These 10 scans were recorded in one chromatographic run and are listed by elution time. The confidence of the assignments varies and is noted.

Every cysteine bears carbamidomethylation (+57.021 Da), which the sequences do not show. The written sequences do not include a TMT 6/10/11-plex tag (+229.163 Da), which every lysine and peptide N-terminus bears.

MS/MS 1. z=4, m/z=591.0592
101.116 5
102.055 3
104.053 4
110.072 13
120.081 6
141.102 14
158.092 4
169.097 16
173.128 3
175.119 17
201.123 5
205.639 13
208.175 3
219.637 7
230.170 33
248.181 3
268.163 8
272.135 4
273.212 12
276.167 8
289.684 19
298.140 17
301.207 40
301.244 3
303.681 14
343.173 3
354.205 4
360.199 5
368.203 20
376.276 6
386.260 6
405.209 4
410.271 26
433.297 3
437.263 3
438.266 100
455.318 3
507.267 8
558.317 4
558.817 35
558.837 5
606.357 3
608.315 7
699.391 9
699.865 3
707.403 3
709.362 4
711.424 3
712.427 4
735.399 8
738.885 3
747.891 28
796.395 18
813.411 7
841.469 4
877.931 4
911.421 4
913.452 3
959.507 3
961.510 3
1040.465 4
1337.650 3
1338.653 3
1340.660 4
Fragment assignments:
- y1 +R, 175.12
- y3 +AN, 360.20
- y4 +F, 507.27
- y5 +T, 608.32
- y6 +T, 709.36
- y7 +S, 796.40
- y8 +D, 911.42
- y9 +E, 1040.47
- y11^2+ +PK, 747.89
- y12^2+ +M, 813.41
- y13^2+ +E, 877.93
- y14^2+ +A, 913.45
- b1 +A, 301.21
- b2 +H, 438.27
- b2^2+, 219.64
- b3^2+ +P, 268.16
- b4 +A, 606.36
- b4^2+, 303.68
- b5 +E, 735.40
- b5^2+, 368.20
- y1-17, 158.09
- y2-17, 272.14
- y3-17, 343.17
- y11-18^2+, 738.89
- a1, 273.21
- a2, 410.27
- a5, 707.40
- internal PA-28, 141.10
- internal PA, 169.10
- internal PAE, 298.14
- internal PK, 455.32
- internal PKED, 699.39
- immonium E, 102.06
- immonium M, 104.05
- immonium H, 110.07
- immonium F, 120.08
- intact tag, 230.17
Assignment: AHPAEMPKEDSTTFANR via the M+1 peak
Est. probability: 0.99
Molecular formula: C96[13C]8H164N26[15N]2O32S | Bond coverage: 14 of 16 | Species: Mus musculus

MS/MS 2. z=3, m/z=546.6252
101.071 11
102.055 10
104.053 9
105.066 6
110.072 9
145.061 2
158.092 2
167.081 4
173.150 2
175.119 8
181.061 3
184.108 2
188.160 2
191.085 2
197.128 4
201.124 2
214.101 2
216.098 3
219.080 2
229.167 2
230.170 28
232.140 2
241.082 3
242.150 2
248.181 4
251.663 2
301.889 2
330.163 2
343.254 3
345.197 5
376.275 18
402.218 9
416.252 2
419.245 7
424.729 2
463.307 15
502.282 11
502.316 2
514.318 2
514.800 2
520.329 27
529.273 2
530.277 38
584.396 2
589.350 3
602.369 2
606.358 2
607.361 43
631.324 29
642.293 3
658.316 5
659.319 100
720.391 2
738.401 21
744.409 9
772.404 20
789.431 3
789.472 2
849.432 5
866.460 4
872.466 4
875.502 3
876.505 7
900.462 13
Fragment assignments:
- y1 +K, 376.28
- y2 +S, 463.31
- y3 +G, 520.33
- y4 +S, 607.36
- y5 +M, 738.40
- y6 +Q, 866.46
- b1 +N[Deamidated], 345.20
- b2 +G, 402.22
- b3 +Q, 530.28
- b4 +E, 659.32
- b5 +I, 772.40
- b6 +Q, 900.46
- y3-18, 502.32
- y3-18^2+, 251.66
- y4-18, 589.35
- y5-18, 720.39
- y6-17, 849.43
- y6-18^2+, 424.73
- b4-17, 642.29
- a3, 502.28
- a4, 631.32
- a5, 744.41
- a6, 872.47
- internal SG, 145.06
- internal MS-28, 191.09
- internal MS, 219.08
- internal IQ, 242.15
- immonium Q, 101.07
- immonium E, 102.06
- immonium M, 104.05
- intact tag, 230.17
Assignment: N[Deamidated]GQEIQMSGSK
Est. probability: 0.99
Molecular formula: C62[13C]8H118N16[15N]2O24S | Bond coverage: 10 of 10 | Species: Mus musculus

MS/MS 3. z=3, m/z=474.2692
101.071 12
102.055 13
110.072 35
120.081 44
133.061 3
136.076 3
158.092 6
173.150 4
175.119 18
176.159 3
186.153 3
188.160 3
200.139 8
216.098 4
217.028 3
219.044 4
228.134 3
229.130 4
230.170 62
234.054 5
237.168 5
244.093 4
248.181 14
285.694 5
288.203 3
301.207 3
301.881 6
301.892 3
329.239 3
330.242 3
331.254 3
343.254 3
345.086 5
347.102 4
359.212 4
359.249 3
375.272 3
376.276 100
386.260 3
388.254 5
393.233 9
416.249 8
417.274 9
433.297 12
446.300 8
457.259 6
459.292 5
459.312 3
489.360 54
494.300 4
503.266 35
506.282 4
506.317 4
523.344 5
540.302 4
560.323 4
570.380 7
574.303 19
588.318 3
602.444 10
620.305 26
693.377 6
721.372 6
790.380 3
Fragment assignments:
- y1 +K, 376.28
- y2^2+ +P, 237.17
- y3 +P, 570.38
- y3^2+, 285.69
- b1 +A, 301.21
- b3 +SD, 503.27
- b4 +A, 574.30
- b5 +F, 721.37
- y1-17, 359.25
- a5, 693.38
- immonium E, 102.06
- immonium F, 120.08
- intact tag, 230.17
Assignment: ASDAFEPPK via the M+1 peak
Est. probability: 0.99
Molecular formula: C59[13C]8H104N12[15N]2O19 | Bond coverage: 7 of 8 | Species: Mus musculus

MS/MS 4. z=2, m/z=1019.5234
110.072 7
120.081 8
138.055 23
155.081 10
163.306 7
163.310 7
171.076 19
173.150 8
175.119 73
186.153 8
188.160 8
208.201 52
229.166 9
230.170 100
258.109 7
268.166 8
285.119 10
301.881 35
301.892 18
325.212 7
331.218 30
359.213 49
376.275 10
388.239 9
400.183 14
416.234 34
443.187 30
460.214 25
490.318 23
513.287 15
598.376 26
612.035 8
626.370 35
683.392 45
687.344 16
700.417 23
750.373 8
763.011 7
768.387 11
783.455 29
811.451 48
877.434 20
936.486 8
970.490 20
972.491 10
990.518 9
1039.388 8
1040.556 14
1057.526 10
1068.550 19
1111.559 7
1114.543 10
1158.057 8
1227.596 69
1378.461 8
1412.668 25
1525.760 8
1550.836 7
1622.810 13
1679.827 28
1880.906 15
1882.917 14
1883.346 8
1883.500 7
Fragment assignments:
- y1 +R, 175.12
- y4 +P[Oxidation]GD, 460.21
- y7 +GGL, 687.34
- y10 +P[Oxidation]GL, 970.49
- y11 +S, 1057.53
- y12 +G, 1114.54
- y13 +P[Oxidation], 1227.60
- y15 +GQ, 1412.67
- y16 +L, 1525.76
- y17 +P, 1622.81
- y18 +G, 1679.83
- b1 +E, 359.21
- b2 +G, 416.23
- b3 +P, 513.29
- b4 +L, 626.37
- b5 +G, 683.39
- b6 +Q, 811.45
- b9 +P[Oxidation]GS, 1068.55
- y4-17, 443.19
- a1, 331.22
- a2, 388.24
- a4, 598.38
- a6, 783.46
- a9, 1040.56
- internal GP, 155.08
- internal P[Oxidation]G, 171.08
- internal P[Oxidation]GS, 258.11
- internal GPL, 268.17
- intact tag, 230.17
Assignment: EGPLGQP[Oxidation]GSP[Oxidation]GLGGLP[Oxidation]GDR
Est. probability: 0.75
Also possible: other - 0.25

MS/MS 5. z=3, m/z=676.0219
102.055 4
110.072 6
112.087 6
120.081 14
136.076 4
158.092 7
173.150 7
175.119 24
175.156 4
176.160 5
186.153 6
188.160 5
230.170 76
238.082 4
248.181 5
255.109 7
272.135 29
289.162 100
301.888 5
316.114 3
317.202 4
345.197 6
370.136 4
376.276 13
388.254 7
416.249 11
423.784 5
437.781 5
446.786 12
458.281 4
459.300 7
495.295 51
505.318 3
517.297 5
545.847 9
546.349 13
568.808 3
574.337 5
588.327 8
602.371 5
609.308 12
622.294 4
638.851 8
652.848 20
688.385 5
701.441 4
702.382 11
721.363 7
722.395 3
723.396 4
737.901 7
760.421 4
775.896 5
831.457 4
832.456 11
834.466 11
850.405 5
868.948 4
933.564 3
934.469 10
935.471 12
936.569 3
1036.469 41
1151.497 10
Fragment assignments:
- y1 +R, 175.12
- y2 +N, 289.16
- y5 +AFD, 622.29
- y6 +V, 721.36
- y7 +E, 850.41
- y9 +GE, 1036.47
- y10 +N[Deamidated], 1151.50
- b1 +W, 416.25
- b2 +T, 517.30
- b3^2+ +K, 437.78
- b4^2+ +N[Deamidated], 495.30
- b6^2+ +GE, 588.33
- b7^2+ +E, 652.85
- b8^2+ +V, 702.38
- b9^2+ +A, 737.90
- b11^2+ +FD, 868.95
- y1-17, 158.09
- y2-17, 272.14
- a1, 388.25
- internal GEE, 316.11
- internal TKN[Deamidated], 574.34
- immonium E, 102.06
- immonium R-17, 112.09
- immonium F, 120.08
- intact tag, 230.17
Assignment: WTKN[Deamidated]GEEVAFDNR via the M+1 peak
Est. probability: 0.90
Molecular formula: C84[13C]8H139N21[15N]2O28 | Bond coverage: 10 of 12 | Species: Mus musculus

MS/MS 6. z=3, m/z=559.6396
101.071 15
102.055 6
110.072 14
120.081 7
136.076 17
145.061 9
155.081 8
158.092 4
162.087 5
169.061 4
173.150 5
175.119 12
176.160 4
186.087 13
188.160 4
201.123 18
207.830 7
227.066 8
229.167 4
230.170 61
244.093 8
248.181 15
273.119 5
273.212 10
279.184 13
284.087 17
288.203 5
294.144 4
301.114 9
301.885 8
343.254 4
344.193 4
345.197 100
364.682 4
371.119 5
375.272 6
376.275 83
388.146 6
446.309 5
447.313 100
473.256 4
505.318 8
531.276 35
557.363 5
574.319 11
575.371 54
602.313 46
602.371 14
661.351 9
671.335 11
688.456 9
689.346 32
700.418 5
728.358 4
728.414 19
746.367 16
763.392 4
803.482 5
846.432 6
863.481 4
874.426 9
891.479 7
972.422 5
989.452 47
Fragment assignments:
- y1 +K, 376.28
- y2 +A, 447.31
- y3 +Q, 575.37
- y4 +L, 688.46
- y5 +D, 803.48
- b1 +N[Deamidated], 345.20
- b2 +W, 531.28
- b3 +A, 602.31
- b4 +S, 689.35
- b5 +G, 746.37
- b6 +Q, 874.43
- b7 +D, 989.45
- y3-18, 557.36
- b4-18, 671.34
- b5-18, 728.36
- b7-17, 972.42
- a3, 574.32
- a4, 661.35
- a6, 846.43
- internal SG, 145.06
- internal GQ-28, 158.09
- internal GQ, 186.09
- internal QD, 244.09
- internal SGQ, 273.12
- internal GQD, 301.11
- internal SGQD, 388.15
- immonium Q, 101.07
- intact tag, 230.17
Assignment: N[Deamidated]WASGQDLQAK
Est. probability: 0.99
Molecular formula: C68[13C]8H119N17[15N]2O23 | Bond coverage: 10 of 10 | Species: Mus musculus

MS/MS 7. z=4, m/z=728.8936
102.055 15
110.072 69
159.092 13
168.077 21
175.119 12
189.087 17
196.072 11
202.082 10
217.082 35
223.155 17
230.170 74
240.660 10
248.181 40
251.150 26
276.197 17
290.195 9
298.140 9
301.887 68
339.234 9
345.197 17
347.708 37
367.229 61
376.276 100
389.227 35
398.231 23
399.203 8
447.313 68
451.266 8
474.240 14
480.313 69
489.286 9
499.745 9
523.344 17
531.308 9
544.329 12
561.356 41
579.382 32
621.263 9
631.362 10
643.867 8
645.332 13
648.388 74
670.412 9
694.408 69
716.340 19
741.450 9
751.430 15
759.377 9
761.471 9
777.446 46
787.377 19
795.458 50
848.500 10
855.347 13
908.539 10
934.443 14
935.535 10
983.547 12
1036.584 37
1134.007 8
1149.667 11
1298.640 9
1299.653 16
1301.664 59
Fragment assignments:
- y1 +K, 376.28
- y2 +A, 447.31
- y3 +N, 561.36
- y4 +S, 648.39
- y5 +I, 761.47
- y6 +S, 848.50
- y7 +S, 935.54
- y8 +T, 1036.58
- y9 +L, 1149.67
- y10^2+ +H, 643.87
- b1 +H, 367.23
- b2 +L, 480.31
- b2^2+, 240.66
- b3 +V, 579.38
- b3^2+, 290.20
- b4 +D, 694.41
- b4^2+, 347.71
- b5 +T, 795.46
- b5^2+, 398.23
- b6 +I, 908.54
- y3-17, 544.33
- y4-17, 631.36
- b5-18, 777.45
- b5-18^2+, 389.23
- b7-18^2+, 489.29
- a1, 339.23
- internal TS, 189.09
- internal SN, 202.08
- internal DT, 217.08
- internal HL-28, 223.16
- internal HL, 251.15
- internal TVHL, 451.27
- immonium E, 102.06
- immonium H, 110.07
- intact tag, 230.17
Assignment: HLVDTISEEGDTVHLTSSISNAK via the M+1 peak
Est. probability: 0.99
Molecular formula: C119[13C]8H209N31[15N]2O44 | Bond coverage: 16 of 22 | Species: Mus musculus

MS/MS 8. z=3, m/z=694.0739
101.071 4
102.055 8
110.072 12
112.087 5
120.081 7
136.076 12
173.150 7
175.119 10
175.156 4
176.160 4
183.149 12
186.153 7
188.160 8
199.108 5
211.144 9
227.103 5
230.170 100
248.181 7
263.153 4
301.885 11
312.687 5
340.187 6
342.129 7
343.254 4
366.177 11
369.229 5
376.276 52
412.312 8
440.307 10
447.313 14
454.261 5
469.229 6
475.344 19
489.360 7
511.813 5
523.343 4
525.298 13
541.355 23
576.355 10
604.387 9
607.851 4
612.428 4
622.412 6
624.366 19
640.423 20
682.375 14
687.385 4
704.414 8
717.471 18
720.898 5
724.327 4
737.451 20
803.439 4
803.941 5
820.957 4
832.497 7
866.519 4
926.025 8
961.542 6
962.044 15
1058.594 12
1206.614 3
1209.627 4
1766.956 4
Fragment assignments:
- y1 +K, 376.28
- y2 +V, 475.34
- y3 +E, 604.39
- y4 +L, 717.47
- y5 +D, 832.50
- y6 +E, 961.54
- y7 +P, 1058.59
- y8^2+ +R, 607.85
- y10^2+ +PE, 720.90
- y12^2+ +TV, 820.96
- b2 +PI, 440.31
- b3 +T, 541.36
- b4 +V, 640.42
- b6 +PE, 866.52
- b7^2+ +R, 511.81
- b10^2+ +PED, 682.38
- b12^2+ +LE, 803.44
- b3-18, 523.34
- b4-18, 622.41
- a2, 412.31
- a4, 612.43
- internal PED, 342.13
- internal PERPED, 724.33
- immonium E, 102.06
- immonium R-17, 112.09
- intact tag, 230.17
- b12^2+ iso1, 803.94
Assignment: PITVPERPEDLEVK
Est. probability: 0.99
Molecular formula: C88[13C]8H160N20[15N]2O28 | Bond coverage: 11 of 13 | Species: Mus musculus | Specificity: one end was not made by the enzyme

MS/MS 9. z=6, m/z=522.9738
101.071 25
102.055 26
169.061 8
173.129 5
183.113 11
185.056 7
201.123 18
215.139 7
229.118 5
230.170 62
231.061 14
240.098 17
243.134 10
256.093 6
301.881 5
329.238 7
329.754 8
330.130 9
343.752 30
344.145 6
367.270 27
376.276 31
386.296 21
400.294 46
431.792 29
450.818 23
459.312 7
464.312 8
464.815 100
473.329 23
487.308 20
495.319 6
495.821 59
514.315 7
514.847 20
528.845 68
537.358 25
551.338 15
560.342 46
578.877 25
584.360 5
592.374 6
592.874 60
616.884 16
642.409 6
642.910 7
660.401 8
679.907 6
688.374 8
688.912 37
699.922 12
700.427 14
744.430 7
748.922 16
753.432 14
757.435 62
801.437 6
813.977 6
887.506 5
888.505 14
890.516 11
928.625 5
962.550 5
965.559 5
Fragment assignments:
- y1 +K, 376.28
- y2^2+ +K, 367.27
- y3^2+ +E, 431.79
- y4^2+ +Q, 495.82
- y5^2+ +E, 560.34
- y6^2+ +L, 616.88
- y7^2+ +S, 660.40
- y8^2+ +G, 688.91
- y9^2+ +E, 753.43
- b1 +V, 329.24
- b2^2+ +K, 343.75
- b3^2+ +L, 400.29
- b4 +E, 928.63
- b4^2+, 464.82
- b5^2+ +Q, 528.85
- b6^2+ +Q, 592.87
- b7^2+ +V, 642.41
- b8^2+ +D, 699.92
- b9^2+ +D, 757.44
- b10^2+ +L, 813.98
- y4-17^2+, 487.31
- y5-18^2+, 551.34
- y8-18^2+, 679.91
- y9-18^2+, 744.43
- b6-17^2+, 584.36
- b9-17^2+, 748.92
- internal SL-28, 173.13
- internal SL-18, 183.11
- internal SL, 201.12
- internal LE-28, 215.14
- internal DL, 229.12
- internal DD, 231.06
- internal LE, 243.13
- internal VDD, 330.13
- internal DDL, 344.15
- immonium Q, 101.07
- immonium E, 102.06
- intact tag, 230.17
- b7^2+ iso1, 642.91
- b8^2+ iso1, 700.43
Assignment: VKLEQQVDDLEGSLEQEKK via the M+1 peak
Est. probability: 0.99
Molecular formula: C126[13C]16H239N29[15N]4O44 | Bond coverage: 18 of 18

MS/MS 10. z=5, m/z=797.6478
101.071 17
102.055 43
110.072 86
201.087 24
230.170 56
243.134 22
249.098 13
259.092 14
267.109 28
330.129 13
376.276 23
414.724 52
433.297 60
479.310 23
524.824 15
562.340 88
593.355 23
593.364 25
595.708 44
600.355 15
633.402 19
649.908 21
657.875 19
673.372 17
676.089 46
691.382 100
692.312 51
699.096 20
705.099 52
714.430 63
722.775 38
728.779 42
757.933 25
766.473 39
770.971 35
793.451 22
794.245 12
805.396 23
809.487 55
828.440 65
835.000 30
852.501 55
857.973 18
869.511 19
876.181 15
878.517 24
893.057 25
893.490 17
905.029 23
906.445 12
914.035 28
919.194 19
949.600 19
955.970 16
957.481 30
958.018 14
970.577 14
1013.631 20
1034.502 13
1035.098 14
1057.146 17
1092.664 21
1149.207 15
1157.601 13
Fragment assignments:
- y1 +K, 376.28
- y2 +G, 433.30
- y3 +E, 562.34
- y4 +E, 691.38
- y5 +H, 828.44
- y5^2+, 414.72
- y6 +E, 957.48
- y8 +SL, 1157.60
- b4^2+, 479.31
- b6^2+ +VE, 593.36
- b9^2+ +KLE, 893.06
- b9^3+, 595.71
- b10^2+ +L, 949.60
- b10^3+, 633.40
- b11^2+ +Q, 1013.63
- b11^3+, 676.09
- b12^2+ +S, 1057.15
- b12^3+, 705.10
- b13^2+ +A, 1092.66
- b13^3+, 728.78
- b14^2+ +L, 1149.21
- b14^3+, 766.47
- b15^3+ +E, 809.49
- b16^3+ +E, 852.50
- b17^3+ +A, 876.18
- b18^3+ +E, 919.19
- y4-18, 673.37
- y17-18^2+, 1034.50
- internal EA, 201.09
- internal LE, 243.13
- internal EH-18, 249.10
- internal EE, 259.09
- internal EH, 267.11
- internal EEA, 330.13
- immonium Q, 101.07
- immonium E, 102.06
- immonium H, 110.07
- intact tag, 230.17
Assignment: KQLEVEKLELQSALEEAEASLEHEEGK via the M+1 peak
Est. probability: 0.99
Molecular formula: C163[13C]16H296N38[15N]4O58 | Bond coverage: 19 of 26 | Species: Mus musculus

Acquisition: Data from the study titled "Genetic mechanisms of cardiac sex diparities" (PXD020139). The sample material stems from Mus musculus. Recorded for this sample: material: heart; mixed conditions: sexes and strains or genotypes in one TMT set; fraction: 3. enzyme=trypsin. For these measurements the instrument was Q Exactive HF and fragmentation was done by HCD.